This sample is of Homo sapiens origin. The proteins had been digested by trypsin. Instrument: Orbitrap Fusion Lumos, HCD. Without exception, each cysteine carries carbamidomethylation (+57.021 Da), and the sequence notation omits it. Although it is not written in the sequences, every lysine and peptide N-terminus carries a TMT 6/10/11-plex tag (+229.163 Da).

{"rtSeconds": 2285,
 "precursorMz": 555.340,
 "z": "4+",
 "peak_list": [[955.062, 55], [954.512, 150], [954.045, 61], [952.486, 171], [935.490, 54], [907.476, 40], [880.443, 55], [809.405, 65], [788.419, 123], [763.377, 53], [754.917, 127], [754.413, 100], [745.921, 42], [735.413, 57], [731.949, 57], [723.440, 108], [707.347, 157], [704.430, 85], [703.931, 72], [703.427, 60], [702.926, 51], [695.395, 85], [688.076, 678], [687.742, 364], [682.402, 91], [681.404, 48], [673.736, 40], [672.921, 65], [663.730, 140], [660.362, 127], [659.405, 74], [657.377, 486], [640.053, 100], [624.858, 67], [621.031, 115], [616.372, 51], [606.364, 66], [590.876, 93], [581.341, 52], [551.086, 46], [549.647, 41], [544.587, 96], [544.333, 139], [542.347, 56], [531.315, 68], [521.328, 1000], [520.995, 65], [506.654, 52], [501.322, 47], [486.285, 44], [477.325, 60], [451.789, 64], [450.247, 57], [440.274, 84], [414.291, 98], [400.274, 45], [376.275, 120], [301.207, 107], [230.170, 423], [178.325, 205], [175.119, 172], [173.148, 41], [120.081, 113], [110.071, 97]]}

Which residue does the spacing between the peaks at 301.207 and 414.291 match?
Subtraction gives 113.084, which matches the residue mass of leucine or isoleucine (L/I) (113.084).

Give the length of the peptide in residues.
The peptide has 13 residues.

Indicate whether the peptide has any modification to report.
No reportable modification.

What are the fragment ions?
mz,ion
376.275,y1
477.325,y2
606.364,y3
735.413,y4
731.949,y8(2+)
521.328,y9(3+)
640.053,y12(3+)
301.207,b1
414.291,b2
542.347,b3
657.377,b4
581.341,b11(3+)
616.372,y6-NH3(2+)
672.921,y7-NH3(2+)
723.440,y8-NH3(2+)
551.086,precursor-NH3(4+)
230.170,cleaved tag

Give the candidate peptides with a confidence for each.
#1 AIQDVTIKREETK - 0.99